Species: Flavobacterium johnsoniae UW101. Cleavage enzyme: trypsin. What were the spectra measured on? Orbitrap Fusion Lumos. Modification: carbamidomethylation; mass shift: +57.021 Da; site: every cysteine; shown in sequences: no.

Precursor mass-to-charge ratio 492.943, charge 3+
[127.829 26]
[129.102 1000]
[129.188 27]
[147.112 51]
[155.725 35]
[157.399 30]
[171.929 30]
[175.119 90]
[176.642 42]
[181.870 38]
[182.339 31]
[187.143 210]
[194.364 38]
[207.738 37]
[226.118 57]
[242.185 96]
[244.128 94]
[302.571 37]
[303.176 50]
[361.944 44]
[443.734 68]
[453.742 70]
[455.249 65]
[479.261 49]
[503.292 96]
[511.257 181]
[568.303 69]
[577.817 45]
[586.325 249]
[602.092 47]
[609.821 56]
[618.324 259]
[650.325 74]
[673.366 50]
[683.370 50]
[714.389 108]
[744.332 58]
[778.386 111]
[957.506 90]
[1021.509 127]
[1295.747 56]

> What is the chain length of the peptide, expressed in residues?
12 amino acid residues.

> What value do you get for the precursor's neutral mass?
1475.807 Da = 3 × (m/z − 1.00728).

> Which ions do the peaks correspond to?
175.119 → y1 +R
303.176 → y2 +Q
503.292 → y4 +SI
650.325 → y5 +M[Oxidation]
778.386 → y6 +Q
453.742 → y7(2+) +K
1021.509 → y8 +D
511.257 → y8(2+)
618.324 → y10(2+) +TI
455.249 → y11(3+) +K
242.185 → b2 +IK
586.325 → y5-CH4SO
714.389 → y6-CH4SO
673.366 → y11-H2O(2+)
957.506 → b8-NH3
479.261 → b8-NH3(2+)

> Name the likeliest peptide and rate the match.
1. IKTIDKQM[Oxidation]SIQR, probability 0.99